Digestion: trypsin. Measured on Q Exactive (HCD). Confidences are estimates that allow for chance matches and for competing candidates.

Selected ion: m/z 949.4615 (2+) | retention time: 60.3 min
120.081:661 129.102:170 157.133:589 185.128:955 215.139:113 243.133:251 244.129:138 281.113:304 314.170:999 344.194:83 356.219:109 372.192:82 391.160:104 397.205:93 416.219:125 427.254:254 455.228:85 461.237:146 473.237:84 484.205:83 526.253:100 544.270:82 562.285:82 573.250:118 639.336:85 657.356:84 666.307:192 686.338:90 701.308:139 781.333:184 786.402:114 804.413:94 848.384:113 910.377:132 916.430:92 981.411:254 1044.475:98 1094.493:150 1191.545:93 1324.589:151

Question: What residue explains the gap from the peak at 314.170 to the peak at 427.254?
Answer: The spacing comes out at 113.084. That corresponds to leucine or isoleucine (L/I), residue mass 113.084.

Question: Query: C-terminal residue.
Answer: D, aspartate.

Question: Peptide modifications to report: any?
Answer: The answer is no.

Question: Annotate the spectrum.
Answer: immonium F at 120.081; a2 at 157.133; b2 at 185.128; int. LE-CO at 215.139; int. LE at 243.133; int. DK at 244.129; y2 at 281.113; b3 at 314.170; int. LEL at 356.219; y3-H2O at 391.160; b4 at 427.254; b6-H2O at 657.356; y5 at 666.307; y6 at 781.333; b7-H2O at 786.402; b7 at 804.413; y14-H2O++ at 848.384; y7 at 910.377; y8 at 981.411; y9 at 1094.493; y11 at 1324.589

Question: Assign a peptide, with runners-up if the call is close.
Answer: ALELFTEIAEDKEQFD [secure]

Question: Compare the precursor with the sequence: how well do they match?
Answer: Compared with the calculated m/z (949.4569), the error amounts to +4.8 ppm.

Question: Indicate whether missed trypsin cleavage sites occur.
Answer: 1: after K12.

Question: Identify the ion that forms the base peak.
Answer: m/z 314.170 = b3; the first 3 residues (ALE), charge 1+.